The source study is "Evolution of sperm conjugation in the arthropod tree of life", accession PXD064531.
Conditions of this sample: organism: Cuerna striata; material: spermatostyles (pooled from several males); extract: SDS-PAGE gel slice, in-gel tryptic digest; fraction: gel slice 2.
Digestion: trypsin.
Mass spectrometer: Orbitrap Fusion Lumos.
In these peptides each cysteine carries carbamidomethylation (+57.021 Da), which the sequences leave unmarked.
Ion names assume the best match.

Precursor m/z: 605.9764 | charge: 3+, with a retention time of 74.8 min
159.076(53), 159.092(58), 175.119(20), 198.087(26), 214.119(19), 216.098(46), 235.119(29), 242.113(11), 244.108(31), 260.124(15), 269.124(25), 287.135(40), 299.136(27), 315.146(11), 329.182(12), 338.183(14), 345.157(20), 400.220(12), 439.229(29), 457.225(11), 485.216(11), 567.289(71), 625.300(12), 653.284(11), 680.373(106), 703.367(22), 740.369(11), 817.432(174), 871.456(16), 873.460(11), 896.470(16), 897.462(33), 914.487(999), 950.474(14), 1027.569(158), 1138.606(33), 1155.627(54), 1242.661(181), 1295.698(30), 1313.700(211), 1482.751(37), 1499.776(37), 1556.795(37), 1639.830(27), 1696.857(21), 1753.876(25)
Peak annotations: 159.08 = b2, 159.09 = W immonium, 175.12 = y1, 198.09 = int. SQ-H2O, 216.10 = int. SQ, 235.12 = int. PH, 242.11 = b3-H2O, 244.11 = int. GW, 260.12 = b3, 269.12 = int. ASQ-H2O, 287.14 = int. ASQ, 299.14 = b4-H2O, 315.15 = int. GWA, 329.18 = int. SQL, 338.18 = y2, 345.16 = int. TGW, 400.22 = int. ASQL, 439.23 = y3, 485.22 = b5-H2O, 567.29 = y4, 680.37 = y5, 740.37 = int. PHLQTY, 817.43 = y6, 896.47 = y7-H2O, 897.46 = y7-NH3, 914.49 = y7, 1027.57 = y8, 1138.61 = y9-NH3, 1155.63 = y9, 1242.66 = y10, 1295.70 = y11-H2O, 1313.70 = y11, 1482.75 = y12-NH3, 1499.78 = y12, 1556.80 = y13, 1639.83 = y14-H2O, 1696.86 = y15-H2O
Putative peptide: TGTGWASQLPHLQTYR (confidence 0.99)
Mods: none
Theoretical neutral mass: 1814.9064 Da
Cleavages seen: 14 of 15
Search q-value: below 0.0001
Source protein: Uncharacterized protein (g.33526, A0A1B6EZ02)
Residues: 68-83
Order not fixed by the main ion series: T1-G2